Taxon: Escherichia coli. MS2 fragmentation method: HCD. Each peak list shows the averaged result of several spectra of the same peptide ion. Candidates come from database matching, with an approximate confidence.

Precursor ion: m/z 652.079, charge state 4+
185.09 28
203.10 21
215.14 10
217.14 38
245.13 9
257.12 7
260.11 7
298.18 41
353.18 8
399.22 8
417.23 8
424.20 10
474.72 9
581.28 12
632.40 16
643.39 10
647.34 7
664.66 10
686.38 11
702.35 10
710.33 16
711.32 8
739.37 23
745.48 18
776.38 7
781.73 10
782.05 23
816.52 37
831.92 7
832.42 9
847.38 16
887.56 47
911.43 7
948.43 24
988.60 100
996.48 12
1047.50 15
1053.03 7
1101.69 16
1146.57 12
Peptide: IMQQLAEEGKTMVVVTHEMGFAR
ID confidence: 99%
PTMs: none
Calculated mass: 2604.2862 Da
Organism: Escherichia coli
Order taken from the database: I1-M2, A6-E8, G9-K10, T11-V13, M19-R23
Peak assignments: [(217.14, "a2"), (948.43, "y8"), (739.37, "y13^2+"), (710.33, "y6"), (847.38, "y7"), (1047.50, "y9"), (1146.57, "y10"), (996.48, "y18^2+"), (581.28, "y5"), (664.66, "y18^3+"), (424.20, "y7^2+"), (702.35, "y19^3+"), (245.13, "b2"), (474.72, "y8^2+"), (832.42, "y15^2+ M+1"), (711.32, "y6 M+1"), (1053.03, "y19^2+"), (831.92, "y15^2+")]